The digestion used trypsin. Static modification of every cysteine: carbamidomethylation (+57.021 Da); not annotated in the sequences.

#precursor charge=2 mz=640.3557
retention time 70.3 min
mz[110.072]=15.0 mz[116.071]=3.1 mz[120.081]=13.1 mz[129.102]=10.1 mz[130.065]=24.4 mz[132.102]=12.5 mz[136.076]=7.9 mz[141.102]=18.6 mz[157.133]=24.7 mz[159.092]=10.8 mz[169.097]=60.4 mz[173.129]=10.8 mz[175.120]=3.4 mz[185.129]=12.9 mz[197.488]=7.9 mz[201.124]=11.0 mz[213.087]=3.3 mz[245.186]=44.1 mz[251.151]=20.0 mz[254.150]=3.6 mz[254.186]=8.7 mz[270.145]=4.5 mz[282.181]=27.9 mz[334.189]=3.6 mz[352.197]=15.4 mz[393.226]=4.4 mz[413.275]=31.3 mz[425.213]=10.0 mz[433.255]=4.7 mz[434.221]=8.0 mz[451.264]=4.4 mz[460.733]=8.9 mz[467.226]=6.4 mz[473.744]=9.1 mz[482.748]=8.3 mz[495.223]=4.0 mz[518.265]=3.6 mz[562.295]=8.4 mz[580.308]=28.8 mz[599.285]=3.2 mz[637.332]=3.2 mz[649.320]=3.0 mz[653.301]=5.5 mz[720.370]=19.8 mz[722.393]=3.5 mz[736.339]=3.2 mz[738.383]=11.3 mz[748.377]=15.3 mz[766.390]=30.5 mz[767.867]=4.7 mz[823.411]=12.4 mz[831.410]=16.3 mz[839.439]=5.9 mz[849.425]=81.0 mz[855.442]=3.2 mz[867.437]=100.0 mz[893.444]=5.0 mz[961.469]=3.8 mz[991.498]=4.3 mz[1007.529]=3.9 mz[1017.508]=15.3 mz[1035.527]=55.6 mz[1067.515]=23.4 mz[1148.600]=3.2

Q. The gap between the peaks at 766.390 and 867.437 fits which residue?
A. Subtraction gives 101.047, which matches the residue mass of threonine (T) (101.048).

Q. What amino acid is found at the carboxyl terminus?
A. Leucine or isoleucine, L/I.

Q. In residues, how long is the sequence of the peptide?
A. The peptide has 11 residues.

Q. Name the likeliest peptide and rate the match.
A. IHTVEWTPAIL 99%

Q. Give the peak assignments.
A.
y1: 132.102
y2: 245.186
y4: 413.275
b2: 251.151
b3: 352.197
b4: 451.264
b5: 580.308
b6: 766.390
b7: 867.437
b7++: 434.221
b8++: 482.748
b9: 1035.527
b9++: 518.265
b10: 1148.600
b3-H2O: 334.189
b4-H2O: 433.255
b5-H2O: 562.295
b6-H2O: 748.377
b7-H2O: 849.425
b7-H2O++: 425.213
b8-H2O++: 473.744
b9-H2O: 1017.508
a7: 839.439
a9: 1007.529
int(PA-CO): 141.102
int(AI-CO): 157.133
int(PA): 169.097
int(TV-CO): 173.129
int(AI): 185.129
int(TV): 201.124
int(TPA): 270.145
int(PAI): 282.181
int(HTVE): 467.226
immonium H: 110.072
immonium W: 159.092